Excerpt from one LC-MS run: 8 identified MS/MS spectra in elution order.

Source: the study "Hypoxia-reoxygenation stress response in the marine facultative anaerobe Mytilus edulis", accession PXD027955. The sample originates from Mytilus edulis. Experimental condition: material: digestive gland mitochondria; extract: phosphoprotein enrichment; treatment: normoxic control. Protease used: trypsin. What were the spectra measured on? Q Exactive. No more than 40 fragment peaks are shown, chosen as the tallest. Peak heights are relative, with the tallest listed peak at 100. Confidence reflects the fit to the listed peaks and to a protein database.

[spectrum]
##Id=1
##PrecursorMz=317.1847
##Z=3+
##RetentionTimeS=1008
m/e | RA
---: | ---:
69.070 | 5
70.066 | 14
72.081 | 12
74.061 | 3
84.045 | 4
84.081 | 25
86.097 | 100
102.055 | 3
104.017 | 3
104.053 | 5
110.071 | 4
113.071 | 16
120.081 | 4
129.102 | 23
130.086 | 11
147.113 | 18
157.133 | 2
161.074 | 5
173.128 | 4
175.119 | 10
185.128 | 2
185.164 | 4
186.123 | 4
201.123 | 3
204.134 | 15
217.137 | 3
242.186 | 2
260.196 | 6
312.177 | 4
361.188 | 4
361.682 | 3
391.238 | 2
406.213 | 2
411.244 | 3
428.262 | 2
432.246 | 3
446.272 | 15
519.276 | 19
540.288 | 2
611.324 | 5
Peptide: LKSETMIK (confidence 90%)
Peak annotations: {"147.11": "y1", "74.06": "y1++", "260.20": "y2", "391.24": "y3", "242.19": "b2", "129.10": "y1-H2O", "130.09": "y1-NH3", "84.05": "Imm-E-H2O", "84.08": "Imm-K-NH3", "86.10": "Imm-L/I", "102.06": "Imm-E", "104.05": "Imm-M"}

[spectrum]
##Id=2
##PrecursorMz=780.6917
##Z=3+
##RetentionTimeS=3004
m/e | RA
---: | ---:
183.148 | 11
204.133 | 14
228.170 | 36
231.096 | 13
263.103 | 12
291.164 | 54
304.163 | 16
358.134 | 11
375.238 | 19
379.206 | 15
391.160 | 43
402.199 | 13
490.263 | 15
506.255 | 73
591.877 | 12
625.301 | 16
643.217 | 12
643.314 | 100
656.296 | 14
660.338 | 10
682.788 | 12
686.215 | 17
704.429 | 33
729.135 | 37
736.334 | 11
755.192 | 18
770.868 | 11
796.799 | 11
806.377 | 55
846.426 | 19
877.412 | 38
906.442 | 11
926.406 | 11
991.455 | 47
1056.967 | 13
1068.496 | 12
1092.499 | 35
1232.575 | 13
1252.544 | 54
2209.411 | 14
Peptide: VKFDQIDNQC(+57.02)TNAYHSQSGK (confidence 99%)
Peak annotations: {"204.13": "y2", "291.16": "y3", "506.26": "y5", "643.31": "y6", "806.38": "y7", "877.41": "y8", "991.46": "y9", "1092.50": "y10", "1252.54": "y11", "1056.97": "y18++", "228.17": "b2", "375.24": "b3", "490.26": "b4", "846.43": "b7", "402.20": "y4-NH3", "625.30": "y6-H2O", "263.10": "int. FD", "358.13": "int. DNQ", "391.16": "int. FDQ"}

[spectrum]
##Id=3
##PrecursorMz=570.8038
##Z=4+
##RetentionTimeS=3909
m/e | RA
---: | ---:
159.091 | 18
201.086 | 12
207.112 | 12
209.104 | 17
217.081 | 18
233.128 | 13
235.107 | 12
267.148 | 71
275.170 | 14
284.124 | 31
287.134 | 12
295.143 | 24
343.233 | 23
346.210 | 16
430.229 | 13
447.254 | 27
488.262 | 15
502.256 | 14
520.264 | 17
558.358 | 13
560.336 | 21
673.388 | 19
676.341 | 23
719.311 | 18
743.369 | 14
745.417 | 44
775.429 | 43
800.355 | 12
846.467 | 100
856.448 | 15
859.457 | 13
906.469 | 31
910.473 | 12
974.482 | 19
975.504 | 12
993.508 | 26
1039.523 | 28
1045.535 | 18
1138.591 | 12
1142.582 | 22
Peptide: LKAHLMSEEVPADWDSKPVK (confidence 90%)
Peak annotations: {"343.23": "y3", "558.36": "y5", "673.39": "y6", "859.46": "y7", "430.23": "y7++", "974.48": "y8", "1045.54": "y9", "1142.58": "y10", "910.47": "b8", "1039.52": "b9", "520.26": "b9++", "1138.59": "b10", "284.12": "int. PAD", "159.09": "Imm-W"}
Probably co-isolated: FFTGQITAAGK, 2+, precursor 570.81. Ions: y3 275.17, b2 295.14, y4 346.21, y5 447.25, y6 560.34, y8 745.42, y9 846.47

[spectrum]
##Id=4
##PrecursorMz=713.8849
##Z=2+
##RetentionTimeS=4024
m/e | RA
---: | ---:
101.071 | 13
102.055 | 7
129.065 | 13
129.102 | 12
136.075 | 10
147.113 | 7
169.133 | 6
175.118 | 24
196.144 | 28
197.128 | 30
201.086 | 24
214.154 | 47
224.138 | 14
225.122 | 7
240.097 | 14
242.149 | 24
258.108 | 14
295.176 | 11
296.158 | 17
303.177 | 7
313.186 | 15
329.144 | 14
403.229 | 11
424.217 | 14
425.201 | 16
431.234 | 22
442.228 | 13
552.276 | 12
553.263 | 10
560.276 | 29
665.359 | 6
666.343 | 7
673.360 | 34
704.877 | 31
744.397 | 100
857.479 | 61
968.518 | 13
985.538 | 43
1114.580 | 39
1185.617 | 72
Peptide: QLAEQIALEQQR (confidence 99%)
Peak annotations: {"175.12": "y1", "303.18": "y2", "431.23": "y3", "560.28": "y4", "673.36": "y5", "744.40": "y6", "857.48": "y7", "985.54": "y8", "1114.58": "y9", "1185.62": "y10", "242.15": "b2", "313.19": "b3", "442.23": "b4", "968.52": "y8-NH3", "224.14": "b2-H2O", "225.12": "b2-NH3", "295.18": "b3-H2O", "296.16": "b3-NH3", "424.22": "b4-H2O", "425.20": "b4-NH3", "552.28": "b5-H2O", "553.26": "b5-NH3", "665.36": "b6-H2O", "666.34": "b6-NH3", "101.07": "a1", "214.15": "a2", "704.88": "precursor-H2O++", "201.09": "int. AE", "240.10": "int. EQ-H2O", "258.11": "int. EQ", "329.14": "int. AEQ", "102.06": "Imm-E"}

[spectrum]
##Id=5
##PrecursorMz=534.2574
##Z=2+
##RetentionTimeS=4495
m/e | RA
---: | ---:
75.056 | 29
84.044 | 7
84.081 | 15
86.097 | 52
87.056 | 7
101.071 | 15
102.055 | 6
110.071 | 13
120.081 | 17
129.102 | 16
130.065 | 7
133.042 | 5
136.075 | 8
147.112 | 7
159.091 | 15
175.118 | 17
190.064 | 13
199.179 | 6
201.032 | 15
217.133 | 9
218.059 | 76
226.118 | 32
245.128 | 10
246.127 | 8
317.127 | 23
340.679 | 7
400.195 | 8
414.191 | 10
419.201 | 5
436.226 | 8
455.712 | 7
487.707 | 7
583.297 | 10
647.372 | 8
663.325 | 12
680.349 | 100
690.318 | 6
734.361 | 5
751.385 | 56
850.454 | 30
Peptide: GC(+57.02)VAPFFNR (confidence 99%)
Peak annotations: {"175.12": "y1", "436.23": "y3", "583.30": "y4", "680.35": "y5", "340.68": "y5++", "751.39": "y6", "850.45": "y7", "218.06": "b2", "317.13": "b3", "419.20": "y3-NH3", "663.33": "y5-NH3", "734.36": "y6-NH3", "190.06": "a2", "217.13": "int. PF-CO", "245.13": "int. PF", "87.06": "Imm-N", "120.08": "Imm-F", "133.04": "Imm-C(cam)"}

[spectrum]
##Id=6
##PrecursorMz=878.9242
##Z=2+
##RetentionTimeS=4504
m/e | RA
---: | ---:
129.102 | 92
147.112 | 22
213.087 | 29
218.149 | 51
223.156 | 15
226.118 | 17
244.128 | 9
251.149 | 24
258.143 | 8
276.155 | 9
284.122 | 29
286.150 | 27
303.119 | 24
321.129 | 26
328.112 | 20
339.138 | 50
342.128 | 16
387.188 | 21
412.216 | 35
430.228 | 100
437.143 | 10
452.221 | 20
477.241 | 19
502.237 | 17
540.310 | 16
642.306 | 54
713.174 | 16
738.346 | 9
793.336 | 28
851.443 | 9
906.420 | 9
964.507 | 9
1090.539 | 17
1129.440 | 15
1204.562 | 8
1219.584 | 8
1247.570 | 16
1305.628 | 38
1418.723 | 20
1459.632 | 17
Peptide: NSHLTNALLC(+57.02)EVEEK (confidence 90%)
Peak annotations: {"147.11": "y1", "276.16": "y2", "793.34": "y6", "906.42": "y7", "1090.54": "y9", "1204.56": "y10", "1305.63": "y11", "1418.72": "y12", "339.14": "b3", "452.22": "b4", "738.35": "b7", "851.44": "b8", "964.51": "b9", "129.10": "y1-H2O", "258.14": "y2-H2O", "387.19": "y3-H2O", "321.13": "b3-H2O"}

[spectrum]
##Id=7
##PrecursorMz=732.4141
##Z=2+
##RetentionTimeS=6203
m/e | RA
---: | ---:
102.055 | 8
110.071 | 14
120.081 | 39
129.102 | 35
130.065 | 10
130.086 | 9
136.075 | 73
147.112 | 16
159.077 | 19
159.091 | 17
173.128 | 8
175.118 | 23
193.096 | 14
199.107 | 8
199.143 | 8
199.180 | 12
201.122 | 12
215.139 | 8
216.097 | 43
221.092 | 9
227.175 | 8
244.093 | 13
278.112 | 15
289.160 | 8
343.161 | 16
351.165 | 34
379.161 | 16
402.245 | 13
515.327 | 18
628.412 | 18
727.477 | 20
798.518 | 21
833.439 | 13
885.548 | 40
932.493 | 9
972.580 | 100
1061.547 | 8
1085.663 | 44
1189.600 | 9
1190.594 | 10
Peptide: TGGYLSSAVLLINR (confidence 99%)
Peak annotations: {"175.12": "y1", "289.16": "y2", "402.25": "y3", "515.33": "y4", "628.41": "y5", "727.48": "y6", "798.52": "y7", "885.55": "y8", "972.58": "y9", "1085.66": "y10", "159.08": "b2", "216.10": "b3", "379.16": "b4", "351.17": "a4", "173.13": "int. LS-CO", "193.10": "int. GY-CO", "199.18": "int. LL-CO", "201.12": "int. LS", "221.09": "int. GY", "227.18": "int. LL", "278.11": "int. GGY", "136.08": "Imm-Y"}

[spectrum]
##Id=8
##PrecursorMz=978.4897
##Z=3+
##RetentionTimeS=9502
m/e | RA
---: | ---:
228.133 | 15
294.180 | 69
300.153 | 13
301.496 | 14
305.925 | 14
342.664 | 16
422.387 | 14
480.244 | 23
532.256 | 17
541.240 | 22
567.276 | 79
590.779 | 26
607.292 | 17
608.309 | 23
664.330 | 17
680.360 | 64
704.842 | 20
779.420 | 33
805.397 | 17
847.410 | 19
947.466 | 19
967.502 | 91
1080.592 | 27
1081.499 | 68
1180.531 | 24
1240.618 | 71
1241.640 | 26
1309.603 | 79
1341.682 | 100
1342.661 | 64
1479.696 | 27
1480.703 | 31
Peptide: KQDFTFNEAVEVAITC(+57.02)LSTVLSADFK (confidence 99%)
Peak annotations: {"294.18": "y2", "480.24": "y4", "567.28": "y5", "680.36": "y6", "779.42": "y7", "967.50": "y9", "1080.59": "y10", "1240.62": "y11", "1341.68": "y12", "1081.50": "b9", "541.24": "b9++", "590.78": "b10++", "1309.60": "b11", "704.84": "b12++", "1479.70": "b13", "847.41": "b15++", "532.26": "b9-H2O++", "300.15": "int. EAV", "1480.70": "b13 isotope"}